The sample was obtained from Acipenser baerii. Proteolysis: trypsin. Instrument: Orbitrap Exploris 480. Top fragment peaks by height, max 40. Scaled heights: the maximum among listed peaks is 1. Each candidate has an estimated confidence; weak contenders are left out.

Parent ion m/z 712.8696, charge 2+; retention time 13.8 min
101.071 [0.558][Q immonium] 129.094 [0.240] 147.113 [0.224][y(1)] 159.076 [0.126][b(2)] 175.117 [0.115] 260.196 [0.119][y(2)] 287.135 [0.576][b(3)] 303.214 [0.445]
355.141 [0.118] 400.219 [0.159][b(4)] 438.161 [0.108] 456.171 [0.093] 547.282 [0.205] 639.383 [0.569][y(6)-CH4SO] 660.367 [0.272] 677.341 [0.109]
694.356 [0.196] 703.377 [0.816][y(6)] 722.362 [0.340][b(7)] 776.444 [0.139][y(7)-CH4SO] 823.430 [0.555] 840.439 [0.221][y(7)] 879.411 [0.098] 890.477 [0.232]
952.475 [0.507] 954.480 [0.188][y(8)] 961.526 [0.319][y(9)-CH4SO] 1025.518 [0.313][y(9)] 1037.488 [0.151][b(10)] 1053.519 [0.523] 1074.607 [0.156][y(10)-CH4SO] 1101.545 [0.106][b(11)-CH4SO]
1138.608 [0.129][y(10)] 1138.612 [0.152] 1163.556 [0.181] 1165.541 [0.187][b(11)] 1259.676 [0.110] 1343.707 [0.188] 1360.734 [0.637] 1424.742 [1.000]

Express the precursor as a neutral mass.
It comes to 1423.725 Da, via (m/z − 1.00728) × 2.

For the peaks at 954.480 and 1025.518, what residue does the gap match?
The gap amounts to 71.038; the matching residue is alanine (A) at residue mass 71.037.

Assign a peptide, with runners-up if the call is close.
1. TGQLANHPAM[Oxidation]QIK (0.98)

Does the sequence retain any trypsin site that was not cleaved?
Missed cleavages: none.